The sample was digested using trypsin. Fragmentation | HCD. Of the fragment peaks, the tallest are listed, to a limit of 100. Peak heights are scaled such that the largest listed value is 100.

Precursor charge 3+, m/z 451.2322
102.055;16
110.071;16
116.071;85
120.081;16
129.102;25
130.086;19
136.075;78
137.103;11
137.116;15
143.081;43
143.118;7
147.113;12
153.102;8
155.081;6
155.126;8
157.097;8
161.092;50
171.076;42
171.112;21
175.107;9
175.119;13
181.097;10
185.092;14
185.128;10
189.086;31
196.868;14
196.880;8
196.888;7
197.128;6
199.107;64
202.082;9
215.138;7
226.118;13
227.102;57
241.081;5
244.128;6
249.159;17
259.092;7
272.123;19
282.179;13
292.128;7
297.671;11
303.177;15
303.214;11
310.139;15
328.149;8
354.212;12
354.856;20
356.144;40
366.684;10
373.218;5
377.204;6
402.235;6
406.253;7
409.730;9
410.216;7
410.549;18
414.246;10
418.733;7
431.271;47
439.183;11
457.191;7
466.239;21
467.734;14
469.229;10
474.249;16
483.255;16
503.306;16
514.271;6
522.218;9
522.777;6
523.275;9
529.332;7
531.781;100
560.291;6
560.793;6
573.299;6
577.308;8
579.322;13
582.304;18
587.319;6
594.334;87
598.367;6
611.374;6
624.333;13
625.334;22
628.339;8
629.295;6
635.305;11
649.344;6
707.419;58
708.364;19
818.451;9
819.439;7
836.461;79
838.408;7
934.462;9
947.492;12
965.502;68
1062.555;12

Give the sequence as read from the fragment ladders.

Precursor m/z = 451.2322, charge = 3+, neutral mass = 1350.675 Da.

Reading the y ions from the C-terminus, with water plus a proton (19.018) as the start:
y1 147.113: +128.095 = K
y2 303.214: +156.101 = R
y3 431.271: +128.057 = Q
y4 594.334: +163.063 = Y
y5 707.419: +113.085 = L/I
y6 836.461: +129.042 = E
y7 965.502: +129.041 = E
y8 1062.555: +97.053 = P
What is left from the last y ion to MH+: 289.13 = an open gap

Partial sequence: {289.13}PEELYQRK. Mass does not tell L from I, so L stands for either.

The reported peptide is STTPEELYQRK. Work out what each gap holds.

STT weighs 289.127, for the gap of 289.13.
The peptide's calculated mass is 1350.678 Da.

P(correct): 99%
Interpreted peaks:
102.06,immonium E
129.10,y1-H2O
130.09,y1-NH3
136.08,immonium Y
147.11,y1
161.09,a2
171.08,b2-H2O
171.11,int. TP-CO
181.10,int. TP-H2O
189.09,b2
199.11,int. TP
227.10,int. PE
241.08,int. EE-H2O
259.09,int. EE
272.12,b3-H2O
292.13,int. YQ
297.67,y4++
303.21,y2
310.14,int. TPE-H2O
328.15,int. TPE
354.21,y5++
354.86,y8+++
356.14,int. PEE
409.73,y6-H2O++
410.22,y6-NH3++
414.25,y3-NH3
418.73,y6++
431.27,y3
457.19,int. TPEE
469.23,int. PEEL
474.25,y7-H2O++
483.26,y7++
522.78,y8-H2O++
531.78,y8++
573.30,y9-H2O++
577.31,y4-NH3
582.30,y9++
594.33,y4
707.42,y5
818.45,y6-H2O
819.44,y6-NH3
836.46,y6
947.49,y7-H2O
965.50,y7
1062.56,y8